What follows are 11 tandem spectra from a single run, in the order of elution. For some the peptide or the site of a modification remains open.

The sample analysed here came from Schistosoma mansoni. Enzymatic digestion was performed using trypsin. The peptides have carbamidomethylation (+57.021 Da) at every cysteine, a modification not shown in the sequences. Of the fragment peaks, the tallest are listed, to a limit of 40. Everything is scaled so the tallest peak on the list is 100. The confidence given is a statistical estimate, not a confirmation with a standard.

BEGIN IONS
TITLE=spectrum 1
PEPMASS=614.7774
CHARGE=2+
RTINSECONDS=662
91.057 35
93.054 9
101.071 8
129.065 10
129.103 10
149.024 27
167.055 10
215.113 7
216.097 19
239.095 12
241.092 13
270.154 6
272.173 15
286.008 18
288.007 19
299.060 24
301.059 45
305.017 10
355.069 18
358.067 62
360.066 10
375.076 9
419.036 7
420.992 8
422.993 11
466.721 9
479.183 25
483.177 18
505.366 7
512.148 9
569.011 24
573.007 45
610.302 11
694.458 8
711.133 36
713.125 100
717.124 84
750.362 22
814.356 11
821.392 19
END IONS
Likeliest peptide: GASQAGM[Oxidation]SHGGPR
Assignment confidence: 90%
Could also be: none
Error: -1.0 ppm
Marked peaks:
a2: 101.07
b2: 129.07
b3: 216.10
y2: 272.17
y6: 610.30
y8-CH4SO: 750.36
y8: 814.36

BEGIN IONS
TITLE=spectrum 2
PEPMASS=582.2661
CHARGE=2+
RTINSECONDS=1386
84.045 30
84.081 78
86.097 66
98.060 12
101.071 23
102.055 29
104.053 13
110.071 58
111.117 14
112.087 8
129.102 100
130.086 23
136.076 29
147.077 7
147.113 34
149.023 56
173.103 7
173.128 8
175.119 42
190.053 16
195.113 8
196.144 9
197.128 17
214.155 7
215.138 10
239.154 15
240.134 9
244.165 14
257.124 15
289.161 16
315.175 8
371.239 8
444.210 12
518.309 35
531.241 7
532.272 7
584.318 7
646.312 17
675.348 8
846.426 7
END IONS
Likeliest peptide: [Acetyl]-M[Oxidation]QTVCNQPK
Assignment confidence: 90%
Could also be: none
Error: +5.6 ppm
Marked peaks:
imm(Q-NH3): 84.05
imm(K-NH3): 84.08
imm(Q): 101.07
imm(M): 104.05
y1-H2O: 129.10
y1-NH3: 130.09
y1: 147.11
b1: 190.05
y2: 244.17
y7: 846.43

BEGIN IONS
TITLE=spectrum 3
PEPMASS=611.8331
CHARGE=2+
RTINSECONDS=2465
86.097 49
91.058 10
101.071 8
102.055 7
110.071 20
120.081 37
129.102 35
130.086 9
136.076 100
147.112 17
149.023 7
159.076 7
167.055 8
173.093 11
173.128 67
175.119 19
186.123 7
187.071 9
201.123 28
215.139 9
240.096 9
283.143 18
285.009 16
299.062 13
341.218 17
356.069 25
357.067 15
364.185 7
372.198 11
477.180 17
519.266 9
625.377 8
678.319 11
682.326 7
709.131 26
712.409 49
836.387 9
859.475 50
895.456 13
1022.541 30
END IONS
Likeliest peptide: SLYFSQRPPK
Assignment confidence: 99%
Could also be: none
Error: +0.8 ppm
Marked peaks:
imm(L/I): 86.10
imm(Q): 101.07
imm(F): 120.08
y1-H2O: 129.10
y1-NH3: 130.09
imm(Y): 136.08
y1: 147.11
a2: 173.13
b2: 201.12
y3: 341.22
b3: 364.19
internal SQR: 372.20
internal FSQR: 519.27
y5: 625.38
y6: 712.41
y7: 859.48
y8: 1022.54

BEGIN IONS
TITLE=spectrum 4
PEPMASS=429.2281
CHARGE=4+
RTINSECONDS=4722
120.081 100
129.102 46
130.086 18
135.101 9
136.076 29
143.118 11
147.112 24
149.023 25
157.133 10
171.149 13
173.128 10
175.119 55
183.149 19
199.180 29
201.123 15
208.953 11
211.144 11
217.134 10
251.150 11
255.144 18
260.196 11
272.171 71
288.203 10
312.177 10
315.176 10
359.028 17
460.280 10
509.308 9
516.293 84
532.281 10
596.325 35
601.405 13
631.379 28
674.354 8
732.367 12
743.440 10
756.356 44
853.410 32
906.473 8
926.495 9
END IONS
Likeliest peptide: LDKPIFFPCGQVHR
Assignment confidence: 90%
Could also be: none
Error: +0.7 ppm
Marked peaks:
imm(F): 120.08
y1: 175.12
a2: 201.12
y2: 312.18
y5: 596.33
y6: 756.36
y7: 853.41

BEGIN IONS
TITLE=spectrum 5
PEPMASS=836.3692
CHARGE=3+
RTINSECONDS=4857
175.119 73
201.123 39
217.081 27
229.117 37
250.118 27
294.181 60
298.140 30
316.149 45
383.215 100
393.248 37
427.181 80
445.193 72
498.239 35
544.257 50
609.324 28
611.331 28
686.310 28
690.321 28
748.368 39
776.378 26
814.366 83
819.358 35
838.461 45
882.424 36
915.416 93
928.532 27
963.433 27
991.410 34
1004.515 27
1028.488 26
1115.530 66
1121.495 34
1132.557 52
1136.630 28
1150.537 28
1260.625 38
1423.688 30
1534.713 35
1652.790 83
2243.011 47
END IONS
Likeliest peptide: RVDGDFEGDESNASLTGASYSSSR
Assignment confidence: 90%
Could also be: none
Error: +0.5 ppm
Marked peaks:
y1: 175.12
y6: 686.31
b6: 690.32
y8: 814.37
b7: 819.36
y9: 915.42
b9: 991.41
y11: 1115.53

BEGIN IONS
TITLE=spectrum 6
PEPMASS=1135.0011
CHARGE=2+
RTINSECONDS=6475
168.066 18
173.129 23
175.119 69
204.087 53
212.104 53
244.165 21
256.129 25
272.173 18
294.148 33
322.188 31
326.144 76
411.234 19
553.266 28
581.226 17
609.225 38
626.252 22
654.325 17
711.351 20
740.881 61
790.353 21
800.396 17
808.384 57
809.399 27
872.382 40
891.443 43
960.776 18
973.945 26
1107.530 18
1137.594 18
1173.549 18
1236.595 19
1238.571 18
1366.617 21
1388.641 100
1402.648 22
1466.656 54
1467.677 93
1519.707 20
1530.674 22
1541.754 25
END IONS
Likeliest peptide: AGGDPNNITEEDAISTMTSAM[Oxidation]K
Assignment confidence: 60%
Could also be: none
Marked peaks:
y2: 294.15
y5: 553.27
b7-NH3: 609.23
b7: 626.25
y8-CH4SO: 808.38
y8: 872.38
y11-CH4SO: 1107.53
y14: 1530.67

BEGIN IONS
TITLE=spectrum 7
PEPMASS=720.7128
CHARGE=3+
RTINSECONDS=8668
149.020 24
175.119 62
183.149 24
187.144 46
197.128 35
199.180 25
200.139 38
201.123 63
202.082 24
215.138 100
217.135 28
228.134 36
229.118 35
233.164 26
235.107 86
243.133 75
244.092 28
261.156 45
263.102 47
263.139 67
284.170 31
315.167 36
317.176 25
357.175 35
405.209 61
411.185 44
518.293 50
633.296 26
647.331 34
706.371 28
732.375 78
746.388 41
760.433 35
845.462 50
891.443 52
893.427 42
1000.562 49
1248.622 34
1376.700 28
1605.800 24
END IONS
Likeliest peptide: IENLSNLKDLEMLELGSNK
Assignment confidence: 99%
Could also be: none
Error: +1.0 ppm
Marked peaks:
a2: 215.14
b2: 243.13
y2: 261.16
y6-H2O++: 315.17
b3: 357.18
y4: 405.21
y5: 518.29
y6: 647.33
y7: 760.43
y8: 891.44
y11: 1248.62
y12: 1376.70

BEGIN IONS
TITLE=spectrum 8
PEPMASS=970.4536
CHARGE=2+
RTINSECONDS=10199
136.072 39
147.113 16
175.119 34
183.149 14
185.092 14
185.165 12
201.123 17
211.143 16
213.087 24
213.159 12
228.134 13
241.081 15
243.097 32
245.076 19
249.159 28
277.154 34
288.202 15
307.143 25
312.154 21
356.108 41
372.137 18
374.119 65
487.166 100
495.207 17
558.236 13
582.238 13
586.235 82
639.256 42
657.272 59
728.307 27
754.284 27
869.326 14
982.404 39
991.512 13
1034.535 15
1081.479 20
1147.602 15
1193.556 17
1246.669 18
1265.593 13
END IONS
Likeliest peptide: LYIFPDSGAMGYLSDYK
Assignment confidence: 60%
Could also be: none
Marked peaks:
y1: 147.11
a2: 249.16
b2: 277.15
y4-NH3: 495.21

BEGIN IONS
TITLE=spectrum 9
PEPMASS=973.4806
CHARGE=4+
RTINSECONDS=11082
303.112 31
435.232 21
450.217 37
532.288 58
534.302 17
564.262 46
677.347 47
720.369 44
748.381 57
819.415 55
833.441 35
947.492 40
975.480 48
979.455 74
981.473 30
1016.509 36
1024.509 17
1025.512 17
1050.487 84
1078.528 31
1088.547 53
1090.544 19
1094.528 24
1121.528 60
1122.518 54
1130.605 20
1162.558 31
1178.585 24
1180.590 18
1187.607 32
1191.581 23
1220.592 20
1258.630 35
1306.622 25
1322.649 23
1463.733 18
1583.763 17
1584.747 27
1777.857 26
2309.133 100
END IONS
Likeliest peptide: ADLPSHVLNM[Oxidation]LDNFPPSLHPMSQLVAACAALNSESK
Assignment confidence: 55%
Could also be: ADLPSHVLNMLDNFPPSLHPM[Oxidation]SQLVAACAALNSESK, probability 35%
The fragments leave the site open.
Marked peaks for the leading candidate:
internal AAC: 303.11
internal LPSH: 435.23
y4: 450.22
internal PPSLH: 532.29
internal PSHVL: 534.30
y5: 564.26
y6: 677.35
b7: 720.37
y7: 748.38
y8: 819.42
b8: 833.44
b9: 947.49
y9: 979.46
y10: 1050.49
b10: 1094.53
y11: 1121.53
y12: 1220.59
b12: 1322.65
b14: 1583.76
b16: 1777.86

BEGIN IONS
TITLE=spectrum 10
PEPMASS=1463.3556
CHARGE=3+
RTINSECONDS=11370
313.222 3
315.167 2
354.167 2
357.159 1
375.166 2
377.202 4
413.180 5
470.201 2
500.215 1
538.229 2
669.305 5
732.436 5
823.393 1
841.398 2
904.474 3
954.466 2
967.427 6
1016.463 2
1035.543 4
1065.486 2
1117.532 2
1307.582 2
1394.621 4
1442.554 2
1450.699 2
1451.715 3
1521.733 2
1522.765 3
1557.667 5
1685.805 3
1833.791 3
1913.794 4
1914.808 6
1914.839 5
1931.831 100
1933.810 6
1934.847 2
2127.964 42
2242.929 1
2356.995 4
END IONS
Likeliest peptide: AVGISPWEGAQTALYCTLINDPVPGGYYSNCEREELTEK
Assignment confidence: 60%
Could also be: none
Marked peaks:
internal CTL-H2O: 357.16
internal CTL: 375.17
y3: 377.20
internal PWE: 413.18
internal PWEG: 470.20
internal SPWE: 500.22
internal LYCT: 538.23
y7: 904.47
y10: 1307.58
y11: 1394.62
y12: 1557.67
y16-NH3: 1914.81
y16: 1931.83
y18: 2127.96
y20: 2357.00

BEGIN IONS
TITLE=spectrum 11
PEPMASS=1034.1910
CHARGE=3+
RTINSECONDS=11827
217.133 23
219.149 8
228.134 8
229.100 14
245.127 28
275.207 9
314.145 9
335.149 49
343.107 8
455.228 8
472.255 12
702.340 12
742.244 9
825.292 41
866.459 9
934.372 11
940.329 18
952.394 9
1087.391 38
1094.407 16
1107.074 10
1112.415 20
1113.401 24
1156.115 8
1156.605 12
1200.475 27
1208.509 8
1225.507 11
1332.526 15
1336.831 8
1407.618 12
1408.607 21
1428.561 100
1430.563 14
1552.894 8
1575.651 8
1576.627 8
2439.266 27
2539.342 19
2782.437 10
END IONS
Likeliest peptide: [Acetyl]-M[Oxidation]EPFVQVFFAIDRDGTETITVEELKK
Assignment confidence: 60%
Could also be: none
Marked peaks:
y2: 275.21
y20++: 1156.12
y21: 2439.27
y24: 2782.44